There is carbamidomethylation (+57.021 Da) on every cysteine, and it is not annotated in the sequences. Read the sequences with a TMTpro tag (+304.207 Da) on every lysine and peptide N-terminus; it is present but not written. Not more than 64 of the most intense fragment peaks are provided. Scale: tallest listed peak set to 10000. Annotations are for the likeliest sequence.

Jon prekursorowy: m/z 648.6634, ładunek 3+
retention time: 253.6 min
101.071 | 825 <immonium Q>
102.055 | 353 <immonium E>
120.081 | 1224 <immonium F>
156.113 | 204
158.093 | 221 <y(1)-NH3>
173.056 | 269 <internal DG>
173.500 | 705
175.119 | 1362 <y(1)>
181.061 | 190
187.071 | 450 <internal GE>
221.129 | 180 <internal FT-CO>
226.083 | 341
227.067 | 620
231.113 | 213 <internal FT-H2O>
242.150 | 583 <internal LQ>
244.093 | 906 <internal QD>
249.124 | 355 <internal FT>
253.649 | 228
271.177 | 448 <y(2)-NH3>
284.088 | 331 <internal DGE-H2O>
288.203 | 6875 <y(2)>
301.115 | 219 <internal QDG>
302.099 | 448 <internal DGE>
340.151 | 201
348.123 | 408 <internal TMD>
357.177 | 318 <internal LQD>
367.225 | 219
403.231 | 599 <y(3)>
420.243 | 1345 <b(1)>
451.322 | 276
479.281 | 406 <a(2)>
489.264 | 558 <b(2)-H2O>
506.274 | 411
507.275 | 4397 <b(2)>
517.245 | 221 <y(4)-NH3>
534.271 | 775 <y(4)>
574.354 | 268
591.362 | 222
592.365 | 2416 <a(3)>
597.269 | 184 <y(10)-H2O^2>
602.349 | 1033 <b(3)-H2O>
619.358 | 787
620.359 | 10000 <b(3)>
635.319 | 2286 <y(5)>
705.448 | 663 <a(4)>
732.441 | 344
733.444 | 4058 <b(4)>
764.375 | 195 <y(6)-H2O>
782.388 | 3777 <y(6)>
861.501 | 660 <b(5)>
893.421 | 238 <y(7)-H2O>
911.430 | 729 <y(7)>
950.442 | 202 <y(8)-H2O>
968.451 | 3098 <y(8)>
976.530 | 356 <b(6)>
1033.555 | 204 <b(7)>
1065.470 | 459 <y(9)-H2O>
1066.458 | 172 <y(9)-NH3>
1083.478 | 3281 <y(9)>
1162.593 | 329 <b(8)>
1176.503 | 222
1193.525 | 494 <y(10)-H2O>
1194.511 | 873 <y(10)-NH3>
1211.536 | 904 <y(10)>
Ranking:
1) DSLLQDGEFTMDLR (prob. 99%)
Modified residues: only the fixed ones; Formula: C77[13C]7H135N19[15N]2O29S; Calculated mass: 1942.9631 Da; Matched intensity: 92%; Bonds covered: 13 of 13; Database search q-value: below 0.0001; Protein: Profilin-1 (Pfn1, P62962); Residues: 76-89; Neutral mass: 1942.968 Da

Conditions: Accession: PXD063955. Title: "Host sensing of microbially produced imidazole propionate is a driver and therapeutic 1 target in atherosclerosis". Sample organism: Mus musculus. enzyme=trypsin. Mass spectrometer Orbitrap Fusion, fragmentation HCD.